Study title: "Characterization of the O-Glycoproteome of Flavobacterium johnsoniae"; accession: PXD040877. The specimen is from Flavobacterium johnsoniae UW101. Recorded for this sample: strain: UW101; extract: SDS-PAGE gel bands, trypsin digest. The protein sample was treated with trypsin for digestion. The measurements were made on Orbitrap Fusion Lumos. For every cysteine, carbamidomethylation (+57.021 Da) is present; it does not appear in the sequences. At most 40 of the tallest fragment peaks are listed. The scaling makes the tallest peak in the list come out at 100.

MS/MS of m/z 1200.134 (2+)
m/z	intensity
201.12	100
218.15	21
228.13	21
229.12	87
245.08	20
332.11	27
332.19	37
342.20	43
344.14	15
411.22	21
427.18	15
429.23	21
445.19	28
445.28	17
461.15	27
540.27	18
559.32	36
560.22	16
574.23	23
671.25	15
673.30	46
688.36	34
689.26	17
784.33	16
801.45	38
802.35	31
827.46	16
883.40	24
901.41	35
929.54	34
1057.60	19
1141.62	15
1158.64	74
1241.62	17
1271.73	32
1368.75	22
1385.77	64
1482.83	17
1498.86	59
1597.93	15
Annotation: a(2) (201.12), y(2) (218.15), int. LN (228.13), b(2) (229.12), int. ED (245.08), int. SED (332.11), y(3) (332.19), b(3) (342.20), int. DEV (344.14), b(4)-H2O (411.22), b(4) (429.23), int. LSED (445.19), y(4) (445.28), int. SEDE (461.15), b(5)-H2O (540.27), y(5) (559.32), b(6) (673.30), y(6) (688.36), b(7)-H2O (784.33), y(7) (801.45), b(7) (802.35), b(8)-H2O (883.40), b(8) (901.41), y(8) (929.54), y(9) (1057.60), y(10)-NH3 (1141.62), y(10) (1158.64), b(11) (1241.62), y(11) (1271.73), y(12)-NH3 (1368.75), y(12) (1385.77), y(13) (1498.86), y(14) (1597.93)
Possible peptides:
  DILSEDEVLNITQKLENLNAK (confidence 99%)
Modifications: none
Intensity explained: 90%
Bonds covered: 17 of 20
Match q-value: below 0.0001
Measured neutral mass: 2398.253 Da
Residues the ladder does not order: D1-I2, E5-D6, A20-K21